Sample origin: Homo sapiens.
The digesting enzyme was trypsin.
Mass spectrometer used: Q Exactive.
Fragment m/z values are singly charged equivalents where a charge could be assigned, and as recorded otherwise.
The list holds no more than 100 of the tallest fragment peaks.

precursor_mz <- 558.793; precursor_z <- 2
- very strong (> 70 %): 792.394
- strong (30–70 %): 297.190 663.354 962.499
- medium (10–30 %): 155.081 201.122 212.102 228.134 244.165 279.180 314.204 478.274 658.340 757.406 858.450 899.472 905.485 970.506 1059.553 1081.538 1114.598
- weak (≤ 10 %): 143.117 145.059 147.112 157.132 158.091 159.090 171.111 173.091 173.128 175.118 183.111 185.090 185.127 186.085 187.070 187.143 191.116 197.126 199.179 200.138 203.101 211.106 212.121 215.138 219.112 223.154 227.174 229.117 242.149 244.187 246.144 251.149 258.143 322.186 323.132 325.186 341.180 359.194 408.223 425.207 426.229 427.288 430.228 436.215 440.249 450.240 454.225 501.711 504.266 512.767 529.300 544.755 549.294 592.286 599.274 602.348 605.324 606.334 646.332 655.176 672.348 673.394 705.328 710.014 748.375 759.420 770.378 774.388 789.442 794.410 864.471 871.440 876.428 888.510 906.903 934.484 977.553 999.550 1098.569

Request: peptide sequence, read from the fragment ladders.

Precursor: m/z 558.793; charge: 2+; neutral mass: 1115.571 Da.

y series, C-terminal end first, starting from the mass of water plus a proton (19.018):
y1 175.118: +156.100 = R
y2 322.186: +147.068 = F
y ion 478.274: +156.088 = tentatively R, or G + V, order unknown
y ion 606.334: +128.060 = Q
y ion 663.354: +57.020 = G
y ion 792.394: +129.040 = E
y ion 905.485: +113.091 = L/I
y ion 962.499: +57.014 = G
y ion 1059.553: +97.054 = P
From the final y ion to the whole peptide (MH+): 57.03 = G

Stepping through the b ions from the N-terminus, beginning from a proton (1.007):
b2 155.081: +154.074 = tentatively G + P, order unknown
b3 212.102: +57.021 = G
b4 325.186: +113.084 = L/I
b5 454.225: +129.039 = E

What the steps support is GPGLEGQ<156.088>FR; they leave the rest open. Each L may be isoleucine.

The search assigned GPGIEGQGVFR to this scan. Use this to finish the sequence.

Gap 156.088 -> GV (156.090)
The whole peptide comes to 1115.572 Da, against 1115.571 measured.

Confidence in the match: confident
Fragment ions:
143.117	int. GI-CO
155.081	b2
158.091	y1-NH3
171.111	int. GI
175.118	y1
186.085	int. GQ
187.070	int. EG
212.102	b3
297.190	a4
322.186	y2
325.186	b4
426.229	a5
436.215	b5-H2O
454.225	b5
478.274	y4
606.334	y5
646.332	y6-NH3
663.354	y6
774.388	y7-H2O
792.394	y7
905.485	y8
962.499	y9
1059.553	y10